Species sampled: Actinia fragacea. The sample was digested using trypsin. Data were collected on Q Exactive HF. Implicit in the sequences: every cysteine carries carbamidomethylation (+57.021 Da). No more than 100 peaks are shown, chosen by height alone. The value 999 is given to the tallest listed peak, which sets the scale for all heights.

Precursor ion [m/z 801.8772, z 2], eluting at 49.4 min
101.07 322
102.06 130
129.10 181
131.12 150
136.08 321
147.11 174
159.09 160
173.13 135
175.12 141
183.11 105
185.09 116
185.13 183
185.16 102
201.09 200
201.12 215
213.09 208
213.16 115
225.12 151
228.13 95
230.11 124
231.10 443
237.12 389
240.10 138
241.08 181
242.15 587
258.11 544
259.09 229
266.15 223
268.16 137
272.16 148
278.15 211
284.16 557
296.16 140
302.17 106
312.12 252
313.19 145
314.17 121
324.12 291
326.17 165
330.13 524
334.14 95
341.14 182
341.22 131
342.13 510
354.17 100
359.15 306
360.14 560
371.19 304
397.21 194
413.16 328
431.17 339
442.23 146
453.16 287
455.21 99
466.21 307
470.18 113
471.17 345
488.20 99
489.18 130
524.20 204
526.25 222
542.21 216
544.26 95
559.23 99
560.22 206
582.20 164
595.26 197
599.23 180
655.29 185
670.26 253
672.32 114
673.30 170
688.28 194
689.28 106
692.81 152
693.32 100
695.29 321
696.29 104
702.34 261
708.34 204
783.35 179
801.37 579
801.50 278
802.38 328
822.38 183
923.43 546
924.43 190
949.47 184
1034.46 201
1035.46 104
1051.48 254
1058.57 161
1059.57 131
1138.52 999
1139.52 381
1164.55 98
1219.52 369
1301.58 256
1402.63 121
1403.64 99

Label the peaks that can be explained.
147.11 → y1 +K
278.15 → y2 +M
466.21 → y4 +GM
595.26 → y5 +E
708.34 → y6 +L
822.38 → y7 +N
923.43 → y8 +T
1051.48 → y9 +Q
526.25 → y9²⁺
1138.52 → y10 +S
1301.58 → y11 +Y
1402.63 → y12 +T
201.12 → b2 +LS
302.17 → b3 +T
129.10 → y1-H2O
1034.46 → y9-NH3
692.81 → y12-H2O²⁺
183.11 → b2-H2O
284.16 → b3-H2O
173.13 → a2
101.07 → imm. Q
102.06 → imm. E
136.08 → imm. Y
693.32 → y12-H2O²⁺ 13C
924.43 → y8 13C
1035.46 → y9-NH3 13C
1139.52 → y10 13C
1403.64 → y12 13C

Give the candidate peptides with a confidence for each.
LSTYSQTNLEGMMK (0.99)

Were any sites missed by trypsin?
No site was missed.